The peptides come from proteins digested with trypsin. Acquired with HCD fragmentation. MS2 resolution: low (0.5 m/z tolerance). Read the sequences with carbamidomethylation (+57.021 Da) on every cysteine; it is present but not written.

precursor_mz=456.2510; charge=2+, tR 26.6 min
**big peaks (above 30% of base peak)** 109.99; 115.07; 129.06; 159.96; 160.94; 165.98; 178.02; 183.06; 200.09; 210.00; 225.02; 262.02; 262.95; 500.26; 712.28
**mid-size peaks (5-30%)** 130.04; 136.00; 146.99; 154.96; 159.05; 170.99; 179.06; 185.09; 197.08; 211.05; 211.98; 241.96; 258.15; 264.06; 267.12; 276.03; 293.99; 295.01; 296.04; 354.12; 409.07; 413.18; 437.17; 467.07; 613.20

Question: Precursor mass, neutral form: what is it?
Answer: 910.487 Da, obtained as 2 × (m/z − 1.00728).

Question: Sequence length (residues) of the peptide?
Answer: Residues: 8.

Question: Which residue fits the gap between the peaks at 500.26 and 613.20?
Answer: The residue mass of leucine or isoleucine (L/I) is 113.08, which matches the gap of 112.94.

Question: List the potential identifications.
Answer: AQVISHEK - 99%

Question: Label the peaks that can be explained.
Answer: [(109.99, "H immonium"), (129.06, "y1-H2O"), (146.99, "y1"), (183.06, "b2-NH3"), (200.09, "b2"), (258.15, "y2-H2O"), (276.03, "y2"), (413.18, "y3"), (500.26, "y4"), (613.20, "y5"), (712.28, "y6")]